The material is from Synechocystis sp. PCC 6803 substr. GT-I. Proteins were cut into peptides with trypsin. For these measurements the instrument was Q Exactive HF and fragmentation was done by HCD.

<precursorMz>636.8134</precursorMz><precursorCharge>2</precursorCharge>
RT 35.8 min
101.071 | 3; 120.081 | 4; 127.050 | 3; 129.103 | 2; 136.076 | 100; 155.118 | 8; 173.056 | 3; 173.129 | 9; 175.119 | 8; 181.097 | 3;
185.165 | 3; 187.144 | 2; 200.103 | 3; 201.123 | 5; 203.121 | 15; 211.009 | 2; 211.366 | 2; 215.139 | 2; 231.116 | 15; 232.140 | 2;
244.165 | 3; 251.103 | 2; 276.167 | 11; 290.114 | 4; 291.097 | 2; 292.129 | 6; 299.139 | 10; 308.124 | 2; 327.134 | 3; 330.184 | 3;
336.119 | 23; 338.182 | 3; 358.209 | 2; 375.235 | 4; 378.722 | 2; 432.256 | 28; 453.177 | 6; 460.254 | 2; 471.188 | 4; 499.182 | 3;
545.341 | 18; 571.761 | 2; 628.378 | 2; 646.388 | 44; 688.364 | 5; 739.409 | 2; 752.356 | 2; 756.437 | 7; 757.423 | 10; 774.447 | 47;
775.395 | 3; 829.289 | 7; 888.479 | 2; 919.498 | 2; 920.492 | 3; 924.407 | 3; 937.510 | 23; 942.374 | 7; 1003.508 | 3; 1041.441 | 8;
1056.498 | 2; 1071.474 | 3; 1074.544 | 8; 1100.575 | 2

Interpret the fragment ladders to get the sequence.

Precursor m/z 636.8134, charge 2+, neutral mass 1271.612 Da.

The y-ion series, read from the C-terminus, with a start of 19.018 (water plus a proton):
y1 175.119: +156.101 = R
y2 276.167: +101.048 = T
y3 375.235: +99.068 = V
y4 432.256: +57.021 = G
y5 545.341: +113.085 = L/I
y6 646.388: +101.047 = T
y7 774.447: +128.059 = Q
y8 937.510: +163.063 = Y
y9 1100.575: +163.065 = Y
Interval from the last y ion to the full peptide (MH+): 172.04 = perhaps D + G (order unknown)

b ladder as read from the N-terminus, with a proton (1.007) as the base:
b2 173.056: +172.049 = perhaps D + G (order unknown)
b3 336.119: +163.063 = Y
b4 499.182: +163.063 = Y

Result: (172.049 Da)YYQTLGVTR, incomplete where a mass is shown. Any L could be I.

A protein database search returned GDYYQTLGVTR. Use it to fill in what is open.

172.049: GD, 172.048 by calculation
Its calculated mass is 1271.615 Da, and the precursor gives 1271.612.

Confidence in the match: 99%
Fragment ions:
- 101.071: immonium Q
- 136.076: immonium Y
- 173.056: b2+
- 173.129: int. VT-CO
- 175.119: y1+
- 187.144: int. TL-CO
- 201.123: int. VT
- 215.139: int. TL
- 276.167: y2+
- 292.129: int. YQ
- 299.139: int. YY-CO
- 308.124: a3+
- 327.134: int. YY
- 336.119: b3+
- 358.209: y3-NH3+
- 375.235: y3+
- 378.722: y7-H2O++
- 432.256: y4+
- 460.254: y8-H2O++
- 471.188: a4+
- 499.182: b4+
- 545.341: y5+
- 628.378: y6-H2O+
- 646.388: y6+
- 756.437: y7-H2O+
- 757.423: y7-NH3+
- 774.447: y7+
- 919.498: y8-H2O+
- 920.492: y8-NH3+
- 937.510: y8+
- 1100.575: y9+